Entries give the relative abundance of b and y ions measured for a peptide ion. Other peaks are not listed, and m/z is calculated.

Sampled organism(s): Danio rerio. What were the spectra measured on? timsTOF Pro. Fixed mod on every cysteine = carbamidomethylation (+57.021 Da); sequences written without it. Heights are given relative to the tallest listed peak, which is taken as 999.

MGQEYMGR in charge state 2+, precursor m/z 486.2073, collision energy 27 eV
1) 232.140 ... 214 y2
2) 317.128 ... 500 b3
3) 363.181 ... 285 y3
4) 446.170 ... 325 b4
5) 526.244 ... 706 y4
6) 609.234 ... 301 b5
7) 655.287 ... 761 y5
8) 740.274 ... 151 b6
9) 783.345 ... 642 y6
10) 840.367 ... 999 y7

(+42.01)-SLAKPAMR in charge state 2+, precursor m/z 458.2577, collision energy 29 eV
1) 243.134 ... 16 b2
2) 306.159 ... 56 y2
3) 314.171 ... 50 b3
4) 377.197 ... 89 y3
5) 442.266 ... 82 b4
6) 474.249 ... 999 y4
7) 602.344 ... 289 y5
8) 610.356 ... 52 b6
9) 673.381 ... 484 y6
10) 786.465 ... 68 y7

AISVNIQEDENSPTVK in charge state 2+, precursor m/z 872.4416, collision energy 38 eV
1) 246.181 ... 972 y2
2) 272.160 ... 999 b3
3) 347.229 ... 706 y3
4) 371.229 ... 306 b4
5) 444.282 ... 466 y4
6) 485.272 ... 453 b5
7) 531.314 ... 280 y5
8) 598.356 ... 253 b6
9) 645.357 ... 773 y6
10) 726.414 ... 559 b7
11) 774.399 ... 293 y7
12) 855.457 ... 280 b8
13) 889.426 ... 146 y8
14) 1018.469 ... 293 y9
15) 1099.527 ... 293 b10
16) 1146.527 ... 400 y10
17) 1259.611 ... 360 y11
18) 1300.602 ... 586 b12
19) 1373.654 ... 306 y12
20) 1597.770 ... 173 b15